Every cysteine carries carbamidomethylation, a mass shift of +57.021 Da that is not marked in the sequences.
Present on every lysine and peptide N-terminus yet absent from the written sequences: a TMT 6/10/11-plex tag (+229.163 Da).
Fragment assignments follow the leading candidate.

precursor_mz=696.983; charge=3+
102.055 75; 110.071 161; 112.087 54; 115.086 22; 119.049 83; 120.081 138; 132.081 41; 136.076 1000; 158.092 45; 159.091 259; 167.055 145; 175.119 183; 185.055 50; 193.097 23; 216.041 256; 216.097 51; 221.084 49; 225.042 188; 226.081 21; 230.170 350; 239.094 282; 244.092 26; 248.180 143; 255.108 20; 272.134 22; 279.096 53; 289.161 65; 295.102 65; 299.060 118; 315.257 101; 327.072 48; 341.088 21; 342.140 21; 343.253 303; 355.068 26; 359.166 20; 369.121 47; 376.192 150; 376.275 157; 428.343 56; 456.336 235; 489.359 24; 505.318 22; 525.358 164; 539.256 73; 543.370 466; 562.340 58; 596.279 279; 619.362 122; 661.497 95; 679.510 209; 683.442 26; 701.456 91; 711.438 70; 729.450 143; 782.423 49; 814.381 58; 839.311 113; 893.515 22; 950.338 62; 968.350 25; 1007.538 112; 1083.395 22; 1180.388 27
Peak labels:
175.119,y1 +R
289.161,y2 +N
376.192,y3 +S
539.256,y4 +Y
596.279,y5 +G
839.311,y6 +Y(+79.97)
968.350,y7 +E
343.253,b1 +L
456.336,b2 +I
543.370,b3 +S
729.450,b4 +W
1007.538,b6 +YD
158.092,y1-NH3
272.134,y2-NH3
359.166,y3-NH3
950.338,y7-H2O
1180.388,y9-NH3
525.358,b3-H2O
711.438,b4-H2O
315.257,a1
428.343,a2
701.456,a4
216.097,internal-NE-CO
226.081,internal-NE-H2O
244.092,internal-NE
279.096,internal-YD
102.055,E immonium
112.087,R-NH3 immonium
136.076,Y immonium
159.091,W immonium
216.041,Y(ph) immonium
230.170,whole tag
Proposed peptide: LISWYDNEY(+79.97)GYSNR
Chance of being right: 0.99
Not ruled out: nothing close
Elemental formula: C89[13C]4H131N21[15N]O31P
Calculated monoisotopic mass: 2087.9193 Da
Share of listed intensity explained: 66%
Bond coverage: 12 of 13
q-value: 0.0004
Observed mass: 2087.927 Da

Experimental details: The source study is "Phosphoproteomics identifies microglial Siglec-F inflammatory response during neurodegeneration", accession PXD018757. Species of origin: Mus musculus. Experimental condition: method: TMT labelled, phosphopeptide enrichment, LC-MS/MS; extract: phosphotyrosine enrichment. The digest was prepared with trypsin. The data were collected using HCD fragmentation.